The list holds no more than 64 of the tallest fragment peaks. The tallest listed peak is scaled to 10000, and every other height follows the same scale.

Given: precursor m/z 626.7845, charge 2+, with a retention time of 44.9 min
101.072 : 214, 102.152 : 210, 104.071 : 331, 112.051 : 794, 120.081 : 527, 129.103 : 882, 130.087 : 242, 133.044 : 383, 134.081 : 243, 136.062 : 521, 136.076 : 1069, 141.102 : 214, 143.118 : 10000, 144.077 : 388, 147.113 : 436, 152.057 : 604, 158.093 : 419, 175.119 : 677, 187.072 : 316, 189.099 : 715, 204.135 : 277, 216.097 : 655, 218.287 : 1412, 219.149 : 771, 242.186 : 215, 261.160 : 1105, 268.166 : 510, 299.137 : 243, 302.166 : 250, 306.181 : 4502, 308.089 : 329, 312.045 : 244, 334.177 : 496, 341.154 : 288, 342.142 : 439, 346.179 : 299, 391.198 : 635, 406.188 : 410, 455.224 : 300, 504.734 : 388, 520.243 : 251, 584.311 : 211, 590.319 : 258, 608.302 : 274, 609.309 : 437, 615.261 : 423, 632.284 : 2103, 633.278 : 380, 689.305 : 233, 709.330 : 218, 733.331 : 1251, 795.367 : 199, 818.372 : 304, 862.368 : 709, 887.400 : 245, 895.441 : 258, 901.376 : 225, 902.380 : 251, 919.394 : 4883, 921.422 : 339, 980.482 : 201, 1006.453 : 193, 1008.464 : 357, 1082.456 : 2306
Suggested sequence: [Carbamidomethyl]-IYGETPEAC[Carbamidomethyl]R
How sure: fair, 80%
Measured neutral mass: 1251.554 Da
Peak assignments: imm. C(cam) = 133.04, imm. Y = 136.08, a1 = 143.12, y1-NH3 = 158.09, y1 = 175.12, internal-GE = 187.07, a2 = 306.18, b2 = 334.18, b3 = 391.20, y3 = 406.19, b4 = 520.24, y5-NH3 = 615.26, y5 = 632.28, y6 = 733.33, y7 = 862.37, y8-H2O = 901.38, y8-H2O iso1 = 902.38, y8 = 919.39, y9 = 1082.46

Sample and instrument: Taxonomy: Homo sapiens. enzyme=trypsin. Tandem mass spectra were obtained on Q Exactive HF by means of HCD fragmentation.